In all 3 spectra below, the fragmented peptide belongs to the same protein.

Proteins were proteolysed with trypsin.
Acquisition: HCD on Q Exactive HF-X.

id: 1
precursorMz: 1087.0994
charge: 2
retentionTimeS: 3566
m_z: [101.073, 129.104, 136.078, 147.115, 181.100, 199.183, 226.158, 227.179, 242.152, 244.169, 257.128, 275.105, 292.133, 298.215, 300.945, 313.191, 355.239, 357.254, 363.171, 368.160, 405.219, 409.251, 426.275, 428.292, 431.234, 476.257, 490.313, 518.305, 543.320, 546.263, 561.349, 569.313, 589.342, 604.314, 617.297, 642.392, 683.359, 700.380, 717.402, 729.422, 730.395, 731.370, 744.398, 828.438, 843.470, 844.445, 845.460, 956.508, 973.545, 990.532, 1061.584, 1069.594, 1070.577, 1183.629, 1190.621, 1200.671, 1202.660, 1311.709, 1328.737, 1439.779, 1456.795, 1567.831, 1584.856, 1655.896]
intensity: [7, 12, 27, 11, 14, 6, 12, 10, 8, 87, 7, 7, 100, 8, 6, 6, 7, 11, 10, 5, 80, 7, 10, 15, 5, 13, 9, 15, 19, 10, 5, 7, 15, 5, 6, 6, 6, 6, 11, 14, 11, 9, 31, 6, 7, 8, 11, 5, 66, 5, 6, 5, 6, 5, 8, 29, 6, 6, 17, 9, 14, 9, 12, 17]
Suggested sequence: YQLLAQQQLNPFSVDALPK
Confidence: 0.99
Peak annotations: 101.07 -> imm Q, 129.10 -> y1-H2O+, 136.08 -> imm Y, 147.12 -> y1+, 199.18 -> internal-LL-CO, 226.16 -> y2-H2O+, 227.18 -> internal-LL, 242.15 -> internal-QL, 244.17 -> y2+, 257.13 -> internal-QQ, 275.11 -> b2-NH3+, 292.13 -> b2+, 298.22 -> internal-LLA, 313.19 -> internal-LAQ, 355.24 -> internal-QLL, 357.25 -> y3+, 405.22 -> b3+, 426.28 -> internal-QLLA, 428.29 -> y4+, 431.23 -> internal-PFSV, 518.31 -> b4+, 543.32 -> y5+, 546.26 -> internal-PFSVD, 561.35 -> a5+, 589.34 -> b5+, 617.30 -> internal-PFSVDA, 642.39 -> y6+, 700.38 -> b6-NH3+, 717.40 -> b6+, 729.42 -> y7+, 845.46 -> b7+, 973.55 -> y9+, 1183.63 -> b10-NH3+, 1200.67 -> y11+, 1311.71 -> y12-NH3+, 1328.74 -> y12+, 1439.78 -> y13-NH3+, 1456.80 -> y13+, 1567.83 -> y14-NH3+, 1584.86 -> y14+, 1655.90 -> y15+

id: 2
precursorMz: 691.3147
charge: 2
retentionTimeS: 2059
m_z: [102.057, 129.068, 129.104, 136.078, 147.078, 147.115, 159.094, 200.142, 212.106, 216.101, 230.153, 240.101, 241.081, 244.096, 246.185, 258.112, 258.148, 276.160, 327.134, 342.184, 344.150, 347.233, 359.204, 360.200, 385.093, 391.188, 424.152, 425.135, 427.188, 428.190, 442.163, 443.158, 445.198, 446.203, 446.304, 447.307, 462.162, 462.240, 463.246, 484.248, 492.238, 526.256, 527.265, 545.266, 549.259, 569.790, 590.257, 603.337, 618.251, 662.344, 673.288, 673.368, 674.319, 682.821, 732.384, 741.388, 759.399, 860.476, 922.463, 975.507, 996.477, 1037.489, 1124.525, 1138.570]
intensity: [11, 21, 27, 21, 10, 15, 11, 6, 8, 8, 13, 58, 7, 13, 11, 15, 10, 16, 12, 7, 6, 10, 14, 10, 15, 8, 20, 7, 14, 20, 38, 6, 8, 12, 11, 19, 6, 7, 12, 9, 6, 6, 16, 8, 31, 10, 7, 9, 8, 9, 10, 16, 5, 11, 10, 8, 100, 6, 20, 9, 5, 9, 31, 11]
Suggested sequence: EQSDYPLGTDEK
Confidence: 0.90
Peak annotations: 102.06 -> a1+, 129.10 -> y1-H2O+, 136.08 -> imm Y, 147.12 -> y1+, 216.10 -> internal-QS, 240.10 -> b2-H2O+, 258.11 -> b2+, 258.15 -> y2-H2O+, 276.16 -> y2+, 327.13 -> b3-H2O+, 391.19 -> y3+, 442.16 -> b4-H2O+, 484.25 -> internal-PLGTD, 492.24 -> y4+, 549.26 -> y5+, 662.34 -> y6+, 741.39 -> y7-H2O+, 759.40 -> y7+, 922.46 -> y8+, 1037.49 -> y9+, 1124.53 -> y10+
Likely interfering peptide: NEYDKEMLSPR, charge 2, m/z 691.33; its peaks: 244.10 -> b2+, 603.34 -> y5+, 732.38 -> y6+, 860.48 -> y7+, 975.51 -> y8+, 1138.57 -> y9+

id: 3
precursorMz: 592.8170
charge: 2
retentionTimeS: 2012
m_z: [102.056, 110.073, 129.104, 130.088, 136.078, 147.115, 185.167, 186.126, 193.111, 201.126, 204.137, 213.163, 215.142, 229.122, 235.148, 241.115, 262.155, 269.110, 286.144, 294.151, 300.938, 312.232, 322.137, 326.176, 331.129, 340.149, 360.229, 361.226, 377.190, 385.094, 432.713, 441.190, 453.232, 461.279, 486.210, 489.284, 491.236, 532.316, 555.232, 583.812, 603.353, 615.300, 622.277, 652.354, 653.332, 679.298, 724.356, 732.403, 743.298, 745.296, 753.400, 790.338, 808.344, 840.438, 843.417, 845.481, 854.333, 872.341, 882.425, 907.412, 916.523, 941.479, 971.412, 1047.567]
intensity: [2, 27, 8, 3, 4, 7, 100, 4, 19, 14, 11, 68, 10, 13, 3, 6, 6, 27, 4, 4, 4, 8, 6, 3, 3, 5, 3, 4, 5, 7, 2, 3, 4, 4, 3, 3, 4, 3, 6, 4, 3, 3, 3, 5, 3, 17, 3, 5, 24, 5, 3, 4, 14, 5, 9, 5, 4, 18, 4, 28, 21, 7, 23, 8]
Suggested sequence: HMAIEAATGVGK
Confidence: 0.99
Peak annotations: 102.06 -> imm E, 110.07 -> imm H, 129.10 -> y1-H2O+, 130.09 -> y1-NH3+, 147.12 -> y1+, 186.13 -> y2-H2O+, 204.14 -> y2+, 241.12 -> a2+, 269.11 -> b2+, 322.14 -> b3-H2O+, 340.15 -> b3+, 360.23 -> y4+, 432.71 -> b9-H2O++, 453.23 -> b4+, 461.28 -> y5+, 532.32 -> y6+, 583.81 -> p-H2O++, 603.35 -> y7+, 724.36 -> b7+, 732.40 -> y8+, 845.48 -> y9+, 882.43 -> b9+, 916.52 -> y10+, 1047.57 -> y11+
Likely interfering peptide: VIVEGMNM(+15.99)M(+15.99)K, charge 2, m/z 592.29; its peaks: 213.16 -> b2+, 294.15 -> y2+, 312.23 -> b3+, 441.19 -> y3+, 555.23 -> y4+, 743.30 -> y6+, 872.34 -> y7+, 971.41 -> y8+

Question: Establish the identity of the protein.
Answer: 3'-5' exonuclease DinG (dinG, A0AAW9K8G3, Carnobacterium maltaromaticum).

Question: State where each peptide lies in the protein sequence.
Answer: EQSDYPLGTDEK (240-251), HMAIEAATGVGK (283-294), YQLLAQQQLNPFSVDALPK (852-870).

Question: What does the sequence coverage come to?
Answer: Of 935 residues, they cover 43 (5%).